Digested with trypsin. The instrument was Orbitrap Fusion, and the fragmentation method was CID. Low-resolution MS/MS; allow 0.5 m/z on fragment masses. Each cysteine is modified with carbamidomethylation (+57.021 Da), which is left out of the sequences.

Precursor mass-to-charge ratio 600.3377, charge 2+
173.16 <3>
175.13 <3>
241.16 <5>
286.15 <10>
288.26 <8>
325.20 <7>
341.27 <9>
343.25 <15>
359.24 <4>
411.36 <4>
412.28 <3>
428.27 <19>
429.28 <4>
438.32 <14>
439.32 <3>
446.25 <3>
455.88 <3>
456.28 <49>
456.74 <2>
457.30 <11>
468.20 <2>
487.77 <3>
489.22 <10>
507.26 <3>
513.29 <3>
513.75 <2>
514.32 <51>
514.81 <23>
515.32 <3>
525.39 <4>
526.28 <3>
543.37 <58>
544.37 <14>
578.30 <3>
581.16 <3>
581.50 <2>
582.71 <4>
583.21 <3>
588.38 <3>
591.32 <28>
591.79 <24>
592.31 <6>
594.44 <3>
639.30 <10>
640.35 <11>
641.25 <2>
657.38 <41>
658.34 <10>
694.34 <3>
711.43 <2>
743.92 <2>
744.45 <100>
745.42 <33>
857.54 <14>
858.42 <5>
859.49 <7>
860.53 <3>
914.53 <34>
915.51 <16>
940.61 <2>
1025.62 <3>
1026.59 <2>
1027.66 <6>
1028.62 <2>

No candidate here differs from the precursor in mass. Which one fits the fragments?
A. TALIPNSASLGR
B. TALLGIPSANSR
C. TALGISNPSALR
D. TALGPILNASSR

TALGISNPSALR, listed as C. Totals of matched b and y ions: 8 for A, 10 for B, 18 for C and 11 for D.

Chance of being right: 99%
Peak assignments:
173.16  b_2
175.13  y_1
286.15  b_3
288.26  y_2
325.20  b_4-18
341.27  y_3-18
343.25  b_4
359.24  y_3
428.27  y_4-18 or a_5
438.32  b_5-18
446.25  y_4
456.28  b_5
514.32  y_10^2+
543.37  y_5 or b_6
591.32  precursor-18^2+
639.30  b_7-18
640.35  b_7-17 or y_6-17
657.38  y_6
658.34  y_6 13C
744.45  y_7
745.42  y_7 13C
857.54  y_8
858.42  y_8 13C
914.53  y_9
915.51  y_9 13C
1025.62  b_11
1026.59  b_11 13C
1027.66  y_10
1028.62  y_10 13C